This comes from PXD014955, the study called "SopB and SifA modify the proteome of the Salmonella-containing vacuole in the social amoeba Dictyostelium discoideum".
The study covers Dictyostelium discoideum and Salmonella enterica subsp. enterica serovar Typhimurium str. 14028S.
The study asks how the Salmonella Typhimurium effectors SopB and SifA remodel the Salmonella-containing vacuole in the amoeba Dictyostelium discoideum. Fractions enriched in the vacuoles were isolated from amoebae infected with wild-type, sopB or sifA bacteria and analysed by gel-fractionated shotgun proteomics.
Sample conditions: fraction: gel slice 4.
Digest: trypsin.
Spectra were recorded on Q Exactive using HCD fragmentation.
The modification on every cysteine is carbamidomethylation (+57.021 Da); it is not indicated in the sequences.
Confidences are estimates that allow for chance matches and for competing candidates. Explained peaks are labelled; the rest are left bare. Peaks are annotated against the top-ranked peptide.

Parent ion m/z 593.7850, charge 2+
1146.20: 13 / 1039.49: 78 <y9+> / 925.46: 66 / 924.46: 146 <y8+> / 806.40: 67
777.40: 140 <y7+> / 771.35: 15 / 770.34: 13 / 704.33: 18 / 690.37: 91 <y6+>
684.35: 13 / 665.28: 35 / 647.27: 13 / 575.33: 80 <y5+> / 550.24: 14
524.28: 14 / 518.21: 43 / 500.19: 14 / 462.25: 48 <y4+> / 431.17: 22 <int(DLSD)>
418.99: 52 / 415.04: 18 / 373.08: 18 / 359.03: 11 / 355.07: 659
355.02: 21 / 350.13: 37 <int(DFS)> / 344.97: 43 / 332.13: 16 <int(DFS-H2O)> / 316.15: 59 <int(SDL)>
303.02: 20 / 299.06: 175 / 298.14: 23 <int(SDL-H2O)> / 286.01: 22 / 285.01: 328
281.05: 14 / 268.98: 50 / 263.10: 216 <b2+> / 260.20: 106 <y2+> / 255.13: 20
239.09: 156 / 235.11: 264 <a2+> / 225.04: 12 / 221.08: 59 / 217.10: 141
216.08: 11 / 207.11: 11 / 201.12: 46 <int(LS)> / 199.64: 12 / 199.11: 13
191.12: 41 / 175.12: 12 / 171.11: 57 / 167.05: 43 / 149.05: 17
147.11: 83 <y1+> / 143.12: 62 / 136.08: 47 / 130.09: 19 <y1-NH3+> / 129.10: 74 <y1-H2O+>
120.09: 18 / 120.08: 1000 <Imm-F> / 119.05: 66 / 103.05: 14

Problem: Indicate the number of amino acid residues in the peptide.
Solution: It contains 10 residues.

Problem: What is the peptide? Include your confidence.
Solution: FDFSDLSDIK
Probability correct: 99%
Alternatives: none found

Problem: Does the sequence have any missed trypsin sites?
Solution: None present.